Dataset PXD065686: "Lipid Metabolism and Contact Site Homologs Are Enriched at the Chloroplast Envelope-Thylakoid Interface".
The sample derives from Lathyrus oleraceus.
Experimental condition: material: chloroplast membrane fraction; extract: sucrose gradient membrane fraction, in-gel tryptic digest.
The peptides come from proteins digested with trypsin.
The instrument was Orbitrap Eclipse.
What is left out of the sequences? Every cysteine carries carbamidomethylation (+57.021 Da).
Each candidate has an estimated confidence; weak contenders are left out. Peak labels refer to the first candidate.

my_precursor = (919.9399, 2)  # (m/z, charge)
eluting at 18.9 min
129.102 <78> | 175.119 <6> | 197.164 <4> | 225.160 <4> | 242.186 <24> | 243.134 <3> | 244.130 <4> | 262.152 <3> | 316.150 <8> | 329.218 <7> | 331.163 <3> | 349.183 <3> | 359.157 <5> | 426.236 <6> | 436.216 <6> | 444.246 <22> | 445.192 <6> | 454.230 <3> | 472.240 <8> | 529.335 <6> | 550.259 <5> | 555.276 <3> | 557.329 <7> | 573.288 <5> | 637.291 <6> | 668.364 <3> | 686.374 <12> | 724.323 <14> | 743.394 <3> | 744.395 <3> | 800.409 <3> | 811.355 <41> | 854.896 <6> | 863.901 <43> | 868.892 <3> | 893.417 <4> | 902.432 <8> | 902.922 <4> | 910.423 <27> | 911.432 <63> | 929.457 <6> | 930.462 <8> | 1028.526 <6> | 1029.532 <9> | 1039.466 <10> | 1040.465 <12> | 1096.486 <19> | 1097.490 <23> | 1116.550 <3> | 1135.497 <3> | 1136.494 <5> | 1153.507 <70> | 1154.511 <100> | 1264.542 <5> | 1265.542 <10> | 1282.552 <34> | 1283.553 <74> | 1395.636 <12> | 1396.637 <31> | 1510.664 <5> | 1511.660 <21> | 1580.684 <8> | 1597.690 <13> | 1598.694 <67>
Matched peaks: y1 = 175.119; y2 = 262.152; y3 = 349.183; y4 = 436.216; y5 = 550.259; y6 = 637.291; y7 = 724.323; y8 = 811.355; y9 = 910.423; y10 = 1039.466; y11 = 1096.486; y12 = 1153.507; y13 = 1282.552; y14 = 1395.636; y15 = 1510.664; y16 = 1597.690; b2 = 242.186; b3 = 329.218; b4 = 444.246; b5 = 557.329; b6 = 686.374; b7 = 743.394; b8 = 800.409; b9 = 929.457; b10 = 1028.526; y12-H2O = 1135.497; y13-H2O = 1264.542; b2-NH3 = 225.160; b4-H2O = 426.236; b6-H2O = 668.364; a5 = 529.335; prec-NH3^2 = 911.432; int. LE = 243.134; int. SDL = 316.150; int. KSD = 331.163; int. SDLE = 445.192; y10 M+1 = 1040.465; y11 M+1 = 1097.490; y12 M+1 = 1154.511
Proposed peptides:
1) LKSDLEGGEVSSSNSSSR: 0.99
Molecular formula: C72H123N23O33
Precursor error: -0.1 ppm
Matched intensity: 59%
Bonds covered: 16 of 17
Protein match: ATP-dependent zinc metalloprotease FTSH 7 (KIW84_011674, A0A9D5BFK3)
Residues the ladder does not order: L1-K2